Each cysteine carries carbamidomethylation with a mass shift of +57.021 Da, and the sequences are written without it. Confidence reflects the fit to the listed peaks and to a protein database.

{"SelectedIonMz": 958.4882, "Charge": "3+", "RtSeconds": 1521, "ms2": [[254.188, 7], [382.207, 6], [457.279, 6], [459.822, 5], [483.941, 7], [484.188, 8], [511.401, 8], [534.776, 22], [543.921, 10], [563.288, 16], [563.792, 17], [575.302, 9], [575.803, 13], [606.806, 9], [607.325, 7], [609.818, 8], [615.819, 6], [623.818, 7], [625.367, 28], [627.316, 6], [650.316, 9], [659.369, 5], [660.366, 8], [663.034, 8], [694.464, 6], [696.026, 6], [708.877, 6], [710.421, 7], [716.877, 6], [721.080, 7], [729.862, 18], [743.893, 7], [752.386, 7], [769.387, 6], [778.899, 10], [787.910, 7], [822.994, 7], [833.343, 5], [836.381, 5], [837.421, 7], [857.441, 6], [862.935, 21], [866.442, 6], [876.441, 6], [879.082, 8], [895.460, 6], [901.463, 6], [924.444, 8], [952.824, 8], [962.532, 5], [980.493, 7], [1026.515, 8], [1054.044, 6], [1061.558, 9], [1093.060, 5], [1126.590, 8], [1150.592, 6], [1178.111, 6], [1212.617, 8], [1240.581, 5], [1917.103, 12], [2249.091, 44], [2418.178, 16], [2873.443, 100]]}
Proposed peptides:
- EEAKPAAAAPAAAPVASASSGPAM[Oxidation]QPAPAAAK (strong, 90%)
Elemental formula: C123H201N35O42S; Calculated monoisotopic mass: 2872.4389 Da; Error: +1.3 ppm; Bonds covered: 10 of 31; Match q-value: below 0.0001; Measured neutral mass: 2872.443 Da; Order not shown by the fragments: E1-A13, V15-A16, P22-Q25, P26-A27, P28-K32
Peak annotations:
457.279: y5
625.367: y7
534.776: y11 2+
563.288: y12 2+
1212.617: y13
606.806: y13 2+
650.316: y14 2+
862.935: y19 2+
575.302: b13 2+
623.818: b14 2+
708.877: b16 2+
752.386: b17 2+
787.910: b18 2+
2249.091: b25
743.893: b17-NH3 2+
778.899: b18-H2O 2+
866.442: b20-NH3 2+
952.824: prec-NH3 3+
2873.443: prec
382.207: int. PAAAA
563.792: y12 2+ iso1

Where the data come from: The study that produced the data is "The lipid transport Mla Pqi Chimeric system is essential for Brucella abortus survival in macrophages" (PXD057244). The origin of the sample is Brucella abortus. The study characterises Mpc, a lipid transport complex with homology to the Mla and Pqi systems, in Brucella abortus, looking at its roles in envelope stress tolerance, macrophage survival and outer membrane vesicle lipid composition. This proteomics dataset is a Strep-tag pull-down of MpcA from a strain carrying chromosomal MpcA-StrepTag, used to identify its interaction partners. For digestion, trypsin was used. Spectrometer: timsTOF Pro.